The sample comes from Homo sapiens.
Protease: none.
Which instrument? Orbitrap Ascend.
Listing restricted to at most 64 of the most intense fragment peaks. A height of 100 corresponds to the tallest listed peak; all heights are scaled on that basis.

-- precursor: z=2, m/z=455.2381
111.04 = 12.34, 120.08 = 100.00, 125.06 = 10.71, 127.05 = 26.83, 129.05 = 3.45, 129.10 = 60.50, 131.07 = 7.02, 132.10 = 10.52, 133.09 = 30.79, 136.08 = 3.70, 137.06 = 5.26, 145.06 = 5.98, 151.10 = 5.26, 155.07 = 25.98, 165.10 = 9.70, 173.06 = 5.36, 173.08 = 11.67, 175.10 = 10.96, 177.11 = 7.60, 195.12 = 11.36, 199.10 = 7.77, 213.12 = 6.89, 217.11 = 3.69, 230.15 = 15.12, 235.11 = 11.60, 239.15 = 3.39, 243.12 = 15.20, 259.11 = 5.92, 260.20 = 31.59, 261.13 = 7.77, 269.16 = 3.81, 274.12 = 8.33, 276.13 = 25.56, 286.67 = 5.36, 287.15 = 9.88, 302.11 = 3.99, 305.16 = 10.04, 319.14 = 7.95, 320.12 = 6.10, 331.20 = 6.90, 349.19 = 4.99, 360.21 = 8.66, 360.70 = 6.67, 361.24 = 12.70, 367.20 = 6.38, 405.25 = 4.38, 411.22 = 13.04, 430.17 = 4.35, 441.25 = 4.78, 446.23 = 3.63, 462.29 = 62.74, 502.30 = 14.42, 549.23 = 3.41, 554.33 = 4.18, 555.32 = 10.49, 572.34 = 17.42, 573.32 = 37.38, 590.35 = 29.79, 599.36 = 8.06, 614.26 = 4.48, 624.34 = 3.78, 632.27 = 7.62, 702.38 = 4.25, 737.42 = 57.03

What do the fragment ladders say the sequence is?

In neutral form, the 2+ precursor at m/z 455.2381 has a mass of 908.462 Da.

Reading from the C-terminal end, the y series starts at water plus a proton (19.018):
y1 132.10: +113.08 = L/I
y2 260.20: +128.10 = K
y3 361.24: +101.04 = T
y4 462.29: +101.05 = T
y5 590.35: +128.06 = Q
y6 737.42: +147.07 = F
MH+ - last y ion: 172.05 = a gap that may be D + G (this step gives no order)

b ions read from the N-terminal end; the starting point is a proton (1.007):
b2 173.06: +172.05 = a gap that may be D + G (this step gives no order)
b3 320.12: +147.06 = F
b5 549.23: +229.11 = a gap that may be Q + T (this step gives no order)
Remainder from the last b ion to MH+ minus water: 342.23 = an unread stretch

These steps get as far as <172.05>FQTTKL, leaving the gaps open. L is written for L/I.

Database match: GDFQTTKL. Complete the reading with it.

GD weighs 172.048, for the gap of 172.05.
Whole peptide: calculated 908.460 Da, measured 908.462.

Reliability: 0.99
Ions assigned: y1+ 132.10, y2+ 260.20, y3+ 361.24, y4+ 462.29, y5+ 590.35, y6+ 737.42, b2+ 173.06, b3+ 320.12, b5+ 549.23, y5-H2O+ 572.34, y5-NH3+ 573.32, y5-H2O++ 286.67, y6-H2O++ 360.21, y6-NH3++ 360.70, b3-H2O+ 302.11, b4-H2O+ 430.17, b6-H2O+ 632.27, a2+ 145.06, prec-H2O++ 446.23, internal-TK 230.15, internal-FQ 276.13, internal-TTK 331.20, immonium F 120.08